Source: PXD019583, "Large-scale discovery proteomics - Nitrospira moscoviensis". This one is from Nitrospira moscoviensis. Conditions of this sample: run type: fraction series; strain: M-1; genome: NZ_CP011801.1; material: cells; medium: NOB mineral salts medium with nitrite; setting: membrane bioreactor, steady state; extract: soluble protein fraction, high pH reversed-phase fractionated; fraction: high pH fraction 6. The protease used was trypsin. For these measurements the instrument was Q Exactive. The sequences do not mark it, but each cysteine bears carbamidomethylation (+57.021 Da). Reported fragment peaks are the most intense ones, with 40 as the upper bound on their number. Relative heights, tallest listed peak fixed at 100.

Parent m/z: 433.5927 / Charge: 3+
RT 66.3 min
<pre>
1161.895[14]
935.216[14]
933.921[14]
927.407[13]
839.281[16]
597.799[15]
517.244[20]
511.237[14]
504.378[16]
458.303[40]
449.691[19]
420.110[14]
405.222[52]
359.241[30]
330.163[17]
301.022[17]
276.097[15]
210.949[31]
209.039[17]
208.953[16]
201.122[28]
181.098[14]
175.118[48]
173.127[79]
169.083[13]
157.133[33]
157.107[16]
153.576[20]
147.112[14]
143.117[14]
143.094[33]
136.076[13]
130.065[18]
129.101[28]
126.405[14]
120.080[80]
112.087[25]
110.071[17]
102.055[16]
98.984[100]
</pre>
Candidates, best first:
#1 SLEVTPTIVALR, probability 0.90
Modified residues: none
Error: -3.3 ppm
Share of listed intensity explained: 29%
Bonds covered: 5 of 11
Species: Nitrospira moscoviensis
Order taken from the database: S1-L2, V4-I8, A10-L11
Fragment assignments:
<pre>
1161.895[14] ?
935.216[14] ?
933.921[14] ?
927.407[13] ?
839.281[16] ?
597.799[15] ?
517.244[20] ?
511.237[14] ?
504.378[16] ?
458.303[40] y4
449.691[19] ?
420.110[14] ?
405.222[52] ?
359.241[30] y3
330.163[17] b3
301.022[17] ?
276.097[15] ?
210.949[31] ?
209.039[17] ?
208.953[16] ?
201.122[28] b2
181.098[14] ?
175.118[48] y1
173.127[79] a2
169.083[13] ?
157.133[33] ?
157.107[16] y1-H2O
153.576[20] ?
147.112[14] ?
143.117[14] ?
143.094[33] ?
136.076[13] ?
130.065[18] ?
129.101[28] ?
126.405[14] ?
120.080[80] ?
112.087[25] Imm-R-NH3
110.071[17] ?
102.055[16] Imm-E
98.984[100] ?
</pre>